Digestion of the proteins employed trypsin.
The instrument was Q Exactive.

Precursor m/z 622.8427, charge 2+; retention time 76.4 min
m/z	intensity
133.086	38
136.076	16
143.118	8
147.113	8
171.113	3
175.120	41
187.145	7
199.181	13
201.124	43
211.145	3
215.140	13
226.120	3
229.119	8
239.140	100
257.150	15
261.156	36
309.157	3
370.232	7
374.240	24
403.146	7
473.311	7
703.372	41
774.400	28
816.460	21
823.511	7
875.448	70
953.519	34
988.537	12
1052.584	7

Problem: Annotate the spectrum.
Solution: 147.113 y1 +K, 261.156 y2 +N, 374.240 y3 +L, 473.311 y4 +V, 703.372 y6 +DD, 774.400 y7 +A, 875.448 y8 +T, 988.537 y9 +L, 257.150 b2 +(ac)-TL, 370.232 b3 +L, 239.140 b2-H2O, 187.145 LT-CO internal, 215.140 LT internal, 403.146 TADD internal

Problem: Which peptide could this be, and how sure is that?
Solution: (ac)-TLLTADDVLNK [0.99]

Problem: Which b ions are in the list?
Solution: b2 and b3.

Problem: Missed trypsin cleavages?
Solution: Zero.

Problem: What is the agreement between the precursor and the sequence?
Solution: +3.9 ppm, based on a calculated m/z of 622.8403.

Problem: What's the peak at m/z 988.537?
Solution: m/z 988.537 corresponds to y9, i.e. the last 9 residues (LTADDVLNK), charge 1+.